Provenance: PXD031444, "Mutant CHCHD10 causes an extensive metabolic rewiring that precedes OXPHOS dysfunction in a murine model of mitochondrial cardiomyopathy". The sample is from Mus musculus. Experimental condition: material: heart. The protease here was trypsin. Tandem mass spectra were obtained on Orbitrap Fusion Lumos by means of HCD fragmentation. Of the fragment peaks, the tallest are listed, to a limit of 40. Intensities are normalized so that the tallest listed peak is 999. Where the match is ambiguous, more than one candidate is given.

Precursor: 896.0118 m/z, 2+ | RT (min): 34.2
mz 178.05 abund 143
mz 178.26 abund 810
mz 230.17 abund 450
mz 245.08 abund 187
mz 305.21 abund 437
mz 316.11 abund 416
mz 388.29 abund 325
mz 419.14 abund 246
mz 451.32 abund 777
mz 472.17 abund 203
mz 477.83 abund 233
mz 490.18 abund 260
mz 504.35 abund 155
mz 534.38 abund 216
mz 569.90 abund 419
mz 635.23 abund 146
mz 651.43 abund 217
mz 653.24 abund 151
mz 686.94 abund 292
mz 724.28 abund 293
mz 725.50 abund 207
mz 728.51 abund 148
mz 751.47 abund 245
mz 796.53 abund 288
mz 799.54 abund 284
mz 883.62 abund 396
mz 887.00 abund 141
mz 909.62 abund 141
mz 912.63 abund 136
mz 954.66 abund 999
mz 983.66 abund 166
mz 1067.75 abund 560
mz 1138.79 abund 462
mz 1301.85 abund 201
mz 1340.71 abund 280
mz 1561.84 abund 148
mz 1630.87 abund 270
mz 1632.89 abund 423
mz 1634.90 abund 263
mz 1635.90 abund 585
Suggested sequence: SSDEAYAIAK(tmtpro)K(tmtpro) (confidence 0.99)
Monoisotopic mass: 1790.0071 Da | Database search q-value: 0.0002 | Protein's organism: Mus musculus | Observed mass: 1790.009 Da | Order not shown by the fragments: S1-D3
Fragment matches:
- 245.08: DE internal
- 305.21: intact tag
- 316.11: DEA internal
- 419.14: b4
- 451.32: y1
- 472.17: b5-H2O
- 490.18: b5
- 504.35: AK(tmtpro) internal
- 569.90: y5 2+
- 635.23: b6-H2O
- 651.43: y6 2+
- 653.24: b6
- 686.94: y7 2+
- 724.28: b7
- 751.47: y8 2+
- 883.62: y2
- 887.00: prec-H2O 2+
- 954.66: y3
- 1067.75: y4
- 1138.79: y5
- 1301.85: y6
- 1340.71: b10